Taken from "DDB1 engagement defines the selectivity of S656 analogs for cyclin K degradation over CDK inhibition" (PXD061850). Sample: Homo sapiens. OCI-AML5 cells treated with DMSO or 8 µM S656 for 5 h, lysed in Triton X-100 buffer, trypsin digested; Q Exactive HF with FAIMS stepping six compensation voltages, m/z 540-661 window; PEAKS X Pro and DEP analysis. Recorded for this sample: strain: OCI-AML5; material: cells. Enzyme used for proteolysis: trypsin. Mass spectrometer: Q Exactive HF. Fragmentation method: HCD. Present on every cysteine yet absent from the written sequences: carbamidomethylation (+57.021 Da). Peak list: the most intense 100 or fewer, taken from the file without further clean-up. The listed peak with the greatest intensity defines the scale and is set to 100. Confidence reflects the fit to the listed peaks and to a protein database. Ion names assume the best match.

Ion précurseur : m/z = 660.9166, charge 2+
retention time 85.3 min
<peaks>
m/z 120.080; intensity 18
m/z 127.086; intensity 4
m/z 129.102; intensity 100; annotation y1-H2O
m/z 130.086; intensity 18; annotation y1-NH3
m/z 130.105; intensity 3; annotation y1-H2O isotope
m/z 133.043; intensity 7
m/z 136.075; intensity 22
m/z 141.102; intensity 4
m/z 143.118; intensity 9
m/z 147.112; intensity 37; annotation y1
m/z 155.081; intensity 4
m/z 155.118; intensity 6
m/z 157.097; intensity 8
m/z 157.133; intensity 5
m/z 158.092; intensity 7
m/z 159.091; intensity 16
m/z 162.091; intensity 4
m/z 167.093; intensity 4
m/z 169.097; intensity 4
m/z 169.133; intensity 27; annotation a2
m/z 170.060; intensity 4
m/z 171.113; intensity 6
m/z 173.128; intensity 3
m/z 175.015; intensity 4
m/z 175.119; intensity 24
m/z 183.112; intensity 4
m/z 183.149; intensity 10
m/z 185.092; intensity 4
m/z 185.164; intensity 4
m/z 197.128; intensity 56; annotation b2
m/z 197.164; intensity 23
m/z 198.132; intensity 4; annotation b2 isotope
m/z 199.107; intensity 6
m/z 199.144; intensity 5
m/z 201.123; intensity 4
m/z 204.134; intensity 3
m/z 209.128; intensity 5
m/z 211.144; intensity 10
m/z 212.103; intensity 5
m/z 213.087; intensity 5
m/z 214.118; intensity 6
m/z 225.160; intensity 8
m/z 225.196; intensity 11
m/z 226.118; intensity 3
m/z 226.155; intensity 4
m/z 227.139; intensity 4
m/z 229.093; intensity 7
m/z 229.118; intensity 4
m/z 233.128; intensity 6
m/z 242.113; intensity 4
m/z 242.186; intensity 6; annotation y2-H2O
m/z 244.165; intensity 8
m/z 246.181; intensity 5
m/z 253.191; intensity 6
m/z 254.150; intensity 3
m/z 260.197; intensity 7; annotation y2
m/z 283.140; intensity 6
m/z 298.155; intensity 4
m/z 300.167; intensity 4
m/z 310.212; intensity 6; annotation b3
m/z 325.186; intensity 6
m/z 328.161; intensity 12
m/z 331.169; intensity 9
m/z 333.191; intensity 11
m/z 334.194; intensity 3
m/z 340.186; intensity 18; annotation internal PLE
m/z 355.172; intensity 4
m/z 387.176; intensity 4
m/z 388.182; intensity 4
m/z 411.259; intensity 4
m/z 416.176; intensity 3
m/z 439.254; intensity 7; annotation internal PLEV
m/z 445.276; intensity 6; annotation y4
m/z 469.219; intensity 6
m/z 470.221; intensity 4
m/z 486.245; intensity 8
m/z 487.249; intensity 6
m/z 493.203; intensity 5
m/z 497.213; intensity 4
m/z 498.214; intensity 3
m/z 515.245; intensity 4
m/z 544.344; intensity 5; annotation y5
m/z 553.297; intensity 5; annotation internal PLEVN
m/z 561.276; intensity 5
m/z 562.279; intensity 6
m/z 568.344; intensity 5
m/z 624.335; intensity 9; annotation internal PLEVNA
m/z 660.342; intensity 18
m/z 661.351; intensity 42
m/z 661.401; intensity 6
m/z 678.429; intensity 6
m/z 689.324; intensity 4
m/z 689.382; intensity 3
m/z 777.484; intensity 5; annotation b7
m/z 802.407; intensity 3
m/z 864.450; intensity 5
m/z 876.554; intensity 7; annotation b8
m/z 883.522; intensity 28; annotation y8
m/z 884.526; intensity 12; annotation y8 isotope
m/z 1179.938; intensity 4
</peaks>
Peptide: [Delta:H(2)C(2)]-LGLKPLEVNAIK
Estimated confidence: 0.85
Other candidates: none of these, 0.15
Mods: an acetaldehyde adduct on the N-terminus | Calculated monoisotopic mass: 1319.8177 Da | Bond coverage: 7 of 11 | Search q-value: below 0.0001 | Source protein: U4/U6.U5 tri-snRNP-associated protein 1 (SART1, O43290) | Location: 130-141 | Species: Homo sapiens | Residues the ladder does not order: L1-G2, P5-E7, N9-A10